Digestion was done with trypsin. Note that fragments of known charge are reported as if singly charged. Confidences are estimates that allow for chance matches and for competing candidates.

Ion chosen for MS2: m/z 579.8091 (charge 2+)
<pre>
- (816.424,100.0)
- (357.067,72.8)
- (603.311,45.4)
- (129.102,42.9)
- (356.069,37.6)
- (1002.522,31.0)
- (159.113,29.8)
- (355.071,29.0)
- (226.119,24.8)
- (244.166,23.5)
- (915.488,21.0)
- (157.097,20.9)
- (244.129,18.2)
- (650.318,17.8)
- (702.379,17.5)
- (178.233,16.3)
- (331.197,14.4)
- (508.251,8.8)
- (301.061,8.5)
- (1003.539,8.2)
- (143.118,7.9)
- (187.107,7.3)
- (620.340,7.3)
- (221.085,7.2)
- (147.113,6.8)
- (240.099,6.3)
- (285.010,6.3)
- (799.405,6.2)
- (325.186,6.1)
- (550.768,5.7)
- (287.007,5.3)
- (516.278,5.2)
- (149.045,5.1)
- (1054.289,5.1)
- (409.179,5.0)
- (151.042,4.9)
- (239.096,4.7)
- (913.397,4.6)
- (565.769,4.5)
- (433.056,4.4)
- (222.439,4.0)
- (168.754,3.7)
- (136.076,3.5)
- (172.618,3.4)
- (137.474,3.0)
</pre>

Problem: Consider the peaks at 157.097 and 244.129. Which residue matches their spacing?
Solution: Gap 87.032: serine (S), residue mass 87.032.

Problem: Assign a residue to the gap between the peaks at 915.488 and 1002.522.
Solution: The residue mass of serine (S) is 87.032, which matches the gap of 87.034.

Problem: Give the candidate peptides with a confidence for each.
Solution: GVSVNVSNASPK
Match probability: 99%

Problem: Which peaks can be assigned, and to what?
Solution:
* 816.424 = y8
* 603.311 = y6
* 129.102 = a2
* 1002.522 = y10
* 159.113 = internal VS-CO
* 226.119 = b3-H2O
* 244.166 = y2
* 915.488 = y9
* 157.097 = b2
* 244.129 = b3
* 702.379 = y7
* 331.197 = y3
* 187.107 = internal VS
* 147.113 = y1
* 325.186 = b4-H2O
* 516.278 = y5

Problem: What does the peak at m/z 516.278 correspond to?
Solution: Ion y5 is the peak at m/z 516.278: the last 5 residues (NASPK), charge 1+.